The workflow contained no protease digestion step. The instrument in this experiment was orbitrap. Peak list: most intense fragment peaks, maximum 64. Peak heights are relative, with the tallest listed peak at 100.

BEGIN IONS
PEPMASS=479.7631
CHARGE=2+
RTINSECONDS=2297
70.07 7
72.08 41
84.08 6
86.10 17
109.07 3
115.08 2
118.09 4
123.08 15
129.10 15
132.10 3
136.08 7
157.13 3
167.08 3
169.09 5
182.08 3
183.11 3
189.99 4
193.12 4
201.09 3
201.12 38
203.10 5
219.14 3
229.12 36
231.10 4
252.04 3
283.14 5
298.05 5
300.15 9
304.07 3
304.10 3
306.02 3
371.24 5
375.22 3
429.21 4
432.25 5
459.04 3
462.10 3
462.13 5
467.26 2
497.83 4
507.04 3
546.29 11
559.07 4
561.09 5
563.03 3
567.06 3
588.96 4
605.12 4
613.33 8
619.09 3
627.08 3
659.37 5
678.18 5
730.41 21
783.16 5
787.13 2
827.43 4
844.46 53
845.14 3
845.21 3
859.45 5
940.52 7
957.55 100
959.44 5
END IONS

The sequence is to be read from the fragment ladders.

The precursor sits at m/z 479.7631 with charge 2+, so the neutral mass is 957.512 Da.

y series, read from the C-terminus, beginning at water plus a proton (19.018):
y1 118.09: +99.07 = V
y3 375.22: +257.13 = tentatively A + W, or E + K, or R + T, order unknown
y4 432.25: +57.03 = G
y5 546.29: +114.04 = N
y6 659.37: +113.08 = L/I
y7 730.41: +71.04 = A
y8 859.45: +129.04 = E
Beyond the last y ion, up to the whole peptide (MH+): 99.07 = V

b ions in order from the N-terminus, measured from a proton (1.007):
b2 229.12: +228.11 = tentatively D + L/I, or E + V, or M + P, order unknown
b3 300.15: +71.03 = A

The steps fix VEALNG[257.13]V, where a mass stands for residues that they leave open. Read L as L or I.

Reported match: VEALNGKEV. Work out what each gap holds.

KE accounts for the 257.13 gap (calc. 257.138).
Whole peptide: calculated 957.513 Da, measured 957.512.

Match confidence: high
Peak identities: y1 118.09; y3 375.22; y4 432.25; y5 546.29; y6 659.37; y7 730.41; y8 859.45; b2 229.12; b3 300.15; a2 201.12; int(NGKE) 429.21; imm V 72.08; imm K-NH3 84.08; imm L/I 86.10